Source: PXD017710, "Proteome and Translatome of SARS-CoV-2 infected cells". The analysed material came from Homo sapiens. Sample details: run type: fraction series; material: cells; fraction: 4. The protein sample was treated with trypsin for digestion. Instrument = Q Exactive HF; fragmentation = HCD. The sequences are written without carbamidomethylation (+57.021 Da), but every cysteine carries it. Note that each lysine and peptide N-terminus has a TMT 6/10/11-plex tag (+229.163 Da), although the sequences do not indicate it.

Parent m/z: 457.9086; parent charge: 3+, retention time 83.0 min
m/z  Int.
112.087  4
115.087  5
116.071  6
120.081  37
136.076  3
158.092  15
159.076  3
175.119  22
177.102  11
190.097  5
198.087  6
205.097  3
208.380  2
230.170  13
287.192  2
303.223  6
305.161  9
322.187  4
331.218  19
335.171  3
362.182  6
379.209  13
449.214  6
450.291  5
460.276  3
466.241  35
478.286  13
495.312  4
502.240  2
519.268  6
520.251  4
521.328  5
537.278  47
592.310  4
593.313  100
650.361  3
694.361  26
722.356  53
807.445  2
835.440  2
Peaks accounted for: 175.119 -> y1 +R, 322.187 -> y2 +F, 379.209 -> y3 +G, 466.241 -> y4 +S, 537.278 -> y5 +A, 650.361 -> y6 +I, 331.218 -> b1 +T, 478.286 -> b2 +F, 593.313 -> b3 +D, 722.356 -> b4 +E, 835.440 -> b5 +I, 158.092 -> y1-17, 305.161 -> y2-17, 362.182 -> y3-17, 449.214 -> y4-17, 519.268 -> y5-18, 520.251 -> y5-17, 460.276 -> b2-18, 303.223 -> a1, 450.291 -> a2, 694.361 -> a4, 807.445 -> a5, 159.076 -> AS internal, 177.102 -> GF-28 internal, 205.097 -> GF internal, 112.087 -> imm R-17, 120.081 -> imm F, 230.170 -> tag ion
ID: TFDEIASGFR (confidence 99%)
Modified residues: only the fixed ones | Molecular formula: C59[13C]4H95N14[15N]O19 | Theoretical neutral mass: 1370.7033 Da | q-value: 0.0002 | Organism: Homo sapiens | Precursor neutral mass: 1370.704 Da | Stretches of unproven order: none